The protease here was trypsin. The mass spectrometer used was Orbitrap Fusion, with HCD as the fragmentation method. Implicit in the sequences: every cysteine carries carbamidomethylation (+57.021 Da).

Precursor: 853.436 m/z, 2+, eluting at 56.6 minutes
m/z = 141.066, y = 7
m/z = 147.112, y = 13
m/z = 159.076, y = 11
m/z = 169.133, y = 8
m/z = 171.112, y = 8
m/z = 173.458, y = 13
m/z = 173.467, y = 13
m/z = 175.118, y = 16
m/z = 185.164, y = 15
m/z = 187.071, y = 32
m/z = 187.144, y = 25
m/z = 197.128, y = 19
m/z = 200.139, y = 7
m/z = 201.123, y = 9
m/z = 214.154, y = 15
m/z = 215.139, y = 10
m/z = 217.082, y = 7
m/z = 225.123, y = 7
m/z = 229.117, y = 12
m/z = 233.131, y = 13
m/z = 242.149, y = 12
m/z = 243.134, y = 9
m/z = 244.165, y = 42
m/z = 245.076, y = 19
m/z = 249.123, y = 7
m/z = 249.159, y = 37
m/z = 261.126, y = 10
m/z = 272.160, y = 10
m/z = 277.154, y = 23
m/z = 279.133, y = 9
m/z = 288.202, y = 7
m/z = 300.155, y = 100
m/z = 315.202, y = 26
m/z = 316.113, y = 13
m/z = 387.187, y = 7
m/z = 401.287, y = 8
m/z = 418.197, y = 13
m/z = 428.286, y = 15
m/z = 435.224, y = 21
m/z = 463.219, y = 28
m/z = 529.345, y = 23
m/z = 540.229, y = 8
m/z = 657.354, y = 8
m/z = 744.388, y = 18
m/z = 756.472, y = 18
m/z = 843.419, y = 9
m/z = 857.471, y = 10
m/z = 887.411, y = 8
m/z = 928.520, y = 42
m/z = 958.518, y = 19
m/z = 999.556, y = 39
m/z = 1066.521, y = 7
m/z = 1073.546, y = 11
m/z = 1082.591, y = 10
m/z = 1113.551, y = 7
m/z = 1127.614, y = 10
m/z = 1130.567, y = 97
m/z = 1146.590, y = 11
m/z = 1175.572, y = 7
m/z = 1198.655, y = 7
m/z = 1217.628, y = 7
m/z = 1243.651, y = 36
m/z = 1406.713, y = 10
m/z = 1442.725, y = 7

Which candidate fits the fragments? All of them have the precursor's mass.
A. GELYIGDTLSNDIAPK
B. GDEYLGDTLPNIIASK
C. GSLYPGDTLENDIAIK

Result: A, GELYIGDTLSNDIAPK.

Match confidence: confident
Fragment annotation:
  147.112 y1
  244.165 y2
  315.202 y3
  428.286 y4
  657.354 y6
  744.388 y7
  857.471 y8
  958.518 y9
  1073.546 y10
  1130.567 y11
  1243.651 y12
  1406.713 y13
  187.071 b2
  300.155 b3
  463.219 b4
  159.076 a2
  272.160 a3
  435.224 a4
  171.112 internal IG
  187.144 internal TL-CO
  197.128 internal TL-H2O
  201.123 internal LS
  215.139 internal TL
  217.082 internal DT
  225.123 internal EL-H2O
  229.117 internal DI
  243.134 internal EL
  249.159 internal LY-CO
  277.154 internal LY
  387.187 internal IGDT